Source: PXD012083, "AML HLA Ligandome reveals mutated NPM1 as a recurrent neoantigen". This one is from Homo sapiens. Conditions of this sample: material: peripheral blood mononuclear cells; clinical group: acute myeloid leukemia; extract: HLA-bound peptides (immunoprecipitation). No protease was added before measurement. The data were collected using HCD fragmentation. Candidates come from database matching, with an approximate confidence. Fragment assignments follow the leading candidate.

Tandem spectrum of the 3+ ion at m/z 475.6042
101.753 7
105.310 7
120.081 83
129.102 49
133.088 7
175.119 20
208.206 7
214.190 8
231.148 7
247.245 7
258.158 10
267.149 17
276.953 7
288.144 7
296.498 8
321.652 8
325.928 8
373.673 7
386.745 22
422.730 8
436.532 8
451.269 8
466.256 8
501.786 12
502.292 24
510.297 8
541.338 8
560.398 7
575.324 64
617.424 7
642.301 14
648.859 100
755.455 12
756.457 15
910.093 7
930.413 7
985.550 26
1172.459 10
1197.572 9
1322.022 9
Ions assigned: 175.12 (y1), 386.75 (y6++), 451.27 (y7++), 501.79 (y8++), 575.32 (y9++), 648.86 (y10++), 755.46 (y6-NH3), 985.55 (y8-NH3), 258.16 (b2-H2O), 120.08 (Imm-F)
Likeliest peptide: KFFTESRLLQR (firm)
PTMs: none; Calculated monoisotopic mass: 1423.7936 Da; Error: -2.0 ppm; Explained intensity: 54%; Bonds covered: 6 of 10; Protein: Staphylococcal nuclease domain-containing protein 1 (SND1, Q7KZF4); Residues: 249-259; Protein's organism: Homo sapiens; Precursor neutral mass: 1423.791 Da